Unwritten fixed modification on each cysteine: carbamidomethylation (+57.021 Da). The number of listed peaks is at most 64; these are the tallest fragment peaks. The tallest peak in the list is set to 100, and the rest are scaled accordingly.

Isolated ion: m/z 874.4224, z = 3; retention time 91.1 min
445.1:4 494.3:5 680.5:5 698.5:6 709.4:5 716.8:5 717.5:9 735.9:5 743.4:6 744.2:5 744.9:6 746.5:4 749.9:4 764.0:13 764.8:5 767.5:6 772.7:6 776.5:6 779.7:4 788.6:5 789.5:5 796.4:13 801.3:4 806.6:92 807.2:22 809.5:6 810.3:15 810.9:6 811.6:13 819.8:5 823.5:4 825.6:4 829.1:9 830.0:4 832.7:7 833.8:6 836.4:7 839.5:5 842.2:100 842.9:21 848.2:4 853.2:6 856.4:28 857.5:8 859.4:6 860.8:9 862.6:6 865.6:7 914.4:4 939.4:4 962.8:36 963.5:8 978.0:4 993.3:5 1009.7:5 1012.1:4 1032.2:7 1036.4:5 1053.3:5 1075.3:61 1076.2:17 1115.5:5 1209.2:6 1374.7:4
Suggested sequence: unknown
Observed mass: 2620.245 Da

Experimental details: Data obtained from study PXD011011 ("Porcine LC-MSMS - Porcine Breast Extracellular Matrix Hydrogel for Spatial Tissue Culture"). organism=Sus scrofa domesticus. The digesting enzyme was trypsin. Source instrument: LTQ Orbitrap Elite. Fragments were measured at unit resolution, so match them within 0.5 m/z.